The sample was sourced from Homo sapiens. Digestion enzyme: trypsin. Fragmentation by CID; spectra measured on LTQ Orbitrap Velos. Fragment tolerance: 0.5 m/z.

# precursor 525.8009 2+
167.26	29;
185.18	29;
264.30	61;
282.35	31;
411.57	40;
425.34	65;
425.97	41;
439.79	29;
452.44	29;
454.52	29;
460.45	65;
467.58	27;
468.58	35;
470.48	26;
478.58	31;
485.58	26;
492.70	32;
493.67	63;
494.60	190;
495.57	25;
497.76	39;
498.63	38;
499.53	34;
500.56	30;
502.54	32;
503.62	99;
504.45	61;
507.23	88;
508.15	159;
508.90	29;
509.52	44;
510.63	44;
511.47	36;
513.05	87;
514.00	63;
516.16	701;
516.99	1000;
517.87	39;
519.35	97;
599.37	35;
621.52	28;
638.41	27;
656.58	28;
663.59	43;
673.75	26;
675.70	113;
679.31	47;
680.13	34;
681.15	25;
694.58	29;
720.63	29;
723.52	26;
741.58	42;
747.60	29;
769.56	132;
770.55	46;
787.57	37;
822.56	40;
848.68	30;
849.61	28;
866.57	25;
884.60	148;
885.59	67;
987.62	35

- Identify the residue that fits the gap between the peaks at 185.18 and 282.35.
  They sit 97.17 apart, and that matches proline (P) (residue mass 97.05).

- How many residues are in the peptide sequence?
  It has 9 residues.

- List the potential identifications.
  R(+10)PSTFGIPR(+10)
Chance of being right: 99%

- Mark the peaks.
  185.18: y1, 282.35: y2, 787.57: y7, 884.60: y8, 656.58: b6, 769.56: b7, 167.26: y1-H2O, 638.41: b6-H2O, 848.68: b8-H2O, 516.99: parent-H2O++, 885.59: y8 13C